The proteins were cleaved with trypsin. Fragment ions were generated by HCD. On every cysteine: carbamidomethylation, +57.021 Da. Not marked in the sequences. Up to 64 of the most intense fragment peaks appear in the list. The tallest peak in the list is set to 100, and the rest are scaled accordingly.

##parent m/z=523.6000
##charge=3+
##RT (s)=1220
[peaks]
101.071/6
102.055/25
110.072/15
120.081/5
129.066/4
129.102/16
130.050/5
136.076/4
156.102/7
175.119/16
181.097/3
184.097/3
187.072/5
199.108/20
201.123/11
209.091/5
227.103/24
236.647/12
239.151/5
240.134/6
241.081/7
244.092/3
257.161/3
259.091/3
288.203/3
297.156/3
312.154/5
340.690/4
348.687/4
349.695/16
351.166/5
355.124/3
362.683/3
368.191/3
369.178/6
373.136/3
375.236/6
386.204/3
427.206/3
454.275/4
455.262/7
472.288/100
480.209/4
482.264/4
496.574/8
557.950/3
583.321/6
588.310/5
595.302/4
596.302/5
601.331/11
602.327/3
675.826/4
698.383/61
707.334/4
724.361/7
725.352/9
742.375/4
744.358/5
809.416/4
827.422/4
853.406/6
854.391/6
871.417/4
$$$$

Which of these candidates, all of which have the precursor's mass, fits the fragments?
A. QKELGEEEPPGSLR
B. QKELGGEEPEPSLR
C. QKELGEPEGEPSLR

The answer is B. For the b and y ions, the match counts are 5 for A, 13 for B and 8 for C.

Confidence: 99%
Peak labels:
101.07 → a1
102.06 → imm. E
120.08 → b2-H2O 2+
175.12 → y1
187.07 → GE internal
199.11 → EP-CO internal
201.12 → SL internal
209.09 → EP-H2O internal
227.10 → EP internal
236.65 → y4 2+
239.15 → b2-H2O
240.13 → b2-NH3
241.08 → EE-H2O internal
244.09 → GGE internal
257.16 → b2
259.09 → EE internal
288.20 → y2
340.69 → y6-H2O 2+
349.70 → y6 2+
362.68 → b7-H2O 2+
368.19 → b3-H2O
369.18 → b3-NH3
373.14 → GGEE internal
375.24 → y3
386.20 → b3
427.21 → b8-H2O 2+
454.28 → y4-H2O
455.26 → y4-NH3
472.29 → y4
482.26 → b4-NH3
583.32 → y5-H2O
596.30 → b6-NH3
601.33 → y5
698.38 → y6
724.36 → b7-H2O
725.35 → b7-NH3
742.38 → b7
809.42 → y7-H2O
827.42 → y7
853.41 → b8-H2O
854.39 → b8-NH3
871.42 → b8